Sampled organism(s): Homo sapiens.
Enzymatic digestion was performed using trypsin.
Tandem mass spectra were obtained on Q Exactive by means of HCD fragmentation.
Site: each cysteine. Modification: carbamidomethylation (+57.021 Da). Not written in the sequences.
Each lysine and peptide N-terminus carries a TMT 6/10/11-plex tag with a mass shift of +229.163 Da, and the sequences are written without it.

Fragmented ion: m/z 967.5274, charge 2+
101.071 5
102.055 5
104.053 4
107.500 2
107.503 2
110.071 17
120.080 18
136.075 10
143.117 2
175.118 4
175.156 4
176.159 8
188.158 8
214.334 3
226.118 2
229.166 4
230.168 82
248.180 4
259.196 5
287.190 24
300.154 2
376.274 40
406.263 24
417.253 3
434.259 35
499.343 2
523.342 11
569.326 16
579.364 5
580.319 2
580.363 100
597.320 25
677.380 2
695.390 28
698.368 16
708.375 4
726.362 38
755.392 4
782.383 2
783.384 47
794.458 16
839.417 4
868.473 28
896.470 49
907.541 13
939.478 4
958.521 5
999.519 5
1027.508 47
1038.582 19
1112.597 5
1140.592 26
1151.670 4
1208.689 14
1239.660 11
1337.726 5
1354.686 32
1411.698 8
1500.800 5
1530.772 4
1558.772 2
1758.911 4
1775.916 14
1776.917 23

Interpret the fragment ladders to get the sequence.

The neutral mass of the precursor (m/z 967.5274, 2+) is 1933.040 Da.

Reading from the C-terminal end, the y series starts at water plus a proton (19.018):
y1 376.274: +357.256 = K(+229.16)
y2 523.342: +147.068 = F
y3 580.363: +57.021 = G
y4 695.390: +115.027 = D
y5 794.458: +99.068 = V
y6 907.541: +113.083 = L/I
y7 1038.582: +131.041 = M
y8 1151.670: +113.088 = L/I
y9 1208.689: +57.019 = G
y10 1337.726: +129.037 = E
y11 1500.800: +163.074 = Y
Spacing between the final y ion and MH+: 433.25 = a gap that may be F + G, after taking off the terminal +229.16 (this step gives no order)

b ladder as read from the N-terminus, with a proton (1.007) as the base:
b1 287.190: +286.183 = G with the terminal +229.16
b2 434.259: +147.069 = F
b3 597.320: +163.061 = Y
b4 726.362: +129.042 = E
b5 783.384: +57.022 = G
b6 896.470: +113.086 = L/I
b7 1027.508: +131.038 = M
b8 1140.592: +113.084 = L/I
b9 1239.660: +99.068 = V
b10 1354.686: +115.026 = D
b11 1411.698: +57.012 = G
b12 1558.772: +147.074 = F
Mass difference, last b ion to MH+ minus H2O: 357.26 = K(+229.16)

Matched peptide: GFYEGIMLVDGFK. Calculated mass: 1933.043 Da. The masses do not tell L from I, so that choice is not read from the ladders.

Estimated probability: 99%
What each peak is:
E immonium: 102.055
M immonium: 104.053
F immonium: 120.080
Y immonium: 136.075
whole tag: 230.168
a1: 259.196
b1: 287.190
EGI internal: 300.154
y1: 376.274
a2: 406.263
b2: 434.259
y2: 523.342
a3: 569.326
y3: 580.363
b3: 597.320
y4-H2O: 677.380
y4: 695.390
a4: 698.368
b4: 726.362
a5: 755.392
b5: 783.384
y5: 794.458
a6: 868.473
b6: 896.470
y6: 907.541
prec-H2O 2+: 958.521
a7: 999.519
b7: 1027.508
y7: 1038.582
a8: 1112.597
b8: 1140.592
y8: 1151.670
y9: 1208.689
b9: 1239.660
y10: 1337.726
b10: 1354.686
b11: 1411.698
y11: 1500.800
a12: 1530.772
b12: 1558.772